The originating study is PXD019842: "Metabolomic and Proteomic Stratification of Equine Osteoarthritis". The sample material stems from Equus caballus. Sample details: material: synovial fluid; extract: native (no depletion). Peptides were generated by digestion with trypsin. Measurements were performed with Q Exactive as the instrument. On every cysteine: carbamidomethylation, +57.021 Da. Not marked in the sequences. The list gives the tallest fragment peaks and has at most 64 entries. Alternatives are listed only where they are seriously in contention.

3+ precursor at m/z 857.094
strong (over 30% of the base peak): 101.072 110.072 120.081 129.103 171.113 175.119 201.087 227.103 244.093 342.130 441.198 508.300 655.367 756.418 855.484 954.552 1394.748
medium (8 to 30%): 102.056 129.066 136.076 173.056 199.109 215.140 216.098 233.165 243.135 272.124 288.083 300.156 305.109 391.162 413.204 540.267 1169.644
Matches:
* GDDQFLEVAEAPEDVVVTFPVHR, probability 90%
Elemental formula: C115H173N29O38 | Bond coverage: 9 of 22 | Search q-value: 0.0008 | Protein: Alpha-1-B glycoprotein (A1BG, F6VJR6) | Position in protein: 157-179
Identified fragments: Q immonium at 101.072; E immonium at 102.056; H immonium at 110.072; F immonium at 120.081; VA internal at 171.113; b2 at 173.056; y1 at 175.119; PE-CO internal at 199.109; AE internal at 201.087; LE-CO internal at 215.140; DQ-CO internal at 216.098; PE internal at 227.103; LE internal at 243.135; DQ internal at 244.093; AEA internal at 272.124; b3 at 288.083; EVA internal at 300.156; PED internal at 342.130; DQF internal at 391.162; PEDV internal at 441.198; y4 at 508.300; PEDVV internal at 540.267; y5 at 655.367; y6 at 756.418; y7 at 855.484; y8 at 954.552; y12 at 1394.748